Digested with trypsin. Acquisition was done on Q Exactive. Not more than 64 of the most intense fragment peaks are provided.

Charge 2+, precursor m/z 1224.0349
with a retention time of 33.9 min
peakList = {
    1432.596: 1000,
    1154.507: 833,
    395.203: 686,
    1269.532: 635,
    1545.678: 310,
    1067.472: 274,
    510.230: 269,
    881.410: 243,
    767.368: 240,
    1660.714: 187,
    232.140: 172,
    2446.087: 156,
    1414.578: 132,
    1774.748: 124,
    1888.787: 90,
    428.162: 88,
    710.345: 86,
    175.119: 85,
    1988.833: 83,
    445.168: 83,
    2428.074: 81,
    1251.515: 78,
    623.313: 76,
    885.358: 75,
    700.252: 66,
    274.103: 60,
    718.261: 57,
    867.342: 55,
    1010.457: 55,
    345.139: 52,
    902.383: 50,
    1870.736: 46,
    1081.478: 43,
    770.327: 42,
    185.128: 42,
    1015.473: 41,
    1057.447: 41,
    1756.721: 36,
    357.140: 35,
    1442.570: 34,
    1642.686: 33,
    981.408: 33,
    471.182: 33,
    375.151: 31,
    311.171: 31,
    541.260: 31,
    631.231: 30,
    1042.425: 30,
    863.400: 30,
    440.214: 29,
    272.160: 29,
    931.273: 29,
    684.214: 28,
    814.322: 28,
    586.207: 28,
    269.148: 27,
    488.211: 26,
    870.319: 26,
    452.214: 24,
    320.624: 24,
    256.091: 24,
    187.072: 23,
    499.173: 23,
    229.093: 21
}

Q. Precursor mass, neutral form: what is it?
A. Evaluating 2 × (m/z − 1.00728) gives 2446.055 Da.

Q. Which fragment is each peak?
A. y1 = 175.12, y2 = 232.14, y3 = 395.20, y4 = 510.23, y5 = 623.31, y6 = 710.35, y7 = 767.37, y8 = 881.41, y9 = 1010.46, y10 = 1067.47, y11 = 1154.51, y12 = 1269.53, y13 = 1432.60, y14 = 1545.68, y15 = 1660.71, y16 = 1774.75, y17 = 1888.79, b2 = 185.13, b3 = 272.16, b9 = 902.38, b10 = 1015.47, y8-H2O = 863.40, y12-H2O = 1251.52, y13-H2O = 1414.58, y15-H2O = 1642.69, b4-H2O = 311.17, b5-H2O = 440.21, b6-H2O = 541.26, b8-NH3 = 770.33, b9-NH3 = 885.36, int(GE) = 187.07, int(NN) = 229.09, int(SGE-H2O) = 256.09, int(SGE) = 274.10, int(ETN) = 345.14, int(SGET) = 375.15, int(TNND) = 445.17

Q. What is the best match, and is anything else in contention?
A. ALSGETNNDIYDSGENGSIDYGR (99%)

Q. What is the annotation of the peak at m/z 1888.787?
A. The peak at m/z 1888.787 is y17: the last 17 residues (NNDIYDSGENGSIDYGR), charge 1+.

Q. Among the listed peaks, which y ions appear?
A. y1, y2, y3, y4, y5, y6, y7, y8, y9, y10, y11, y12, y13, y14, y15, y16 and y17.

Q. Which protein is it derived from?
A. Alkaline/neutral invertase (LOC112287694, A0A2K1K060, Physcomitrium patens), residues 7 to 29.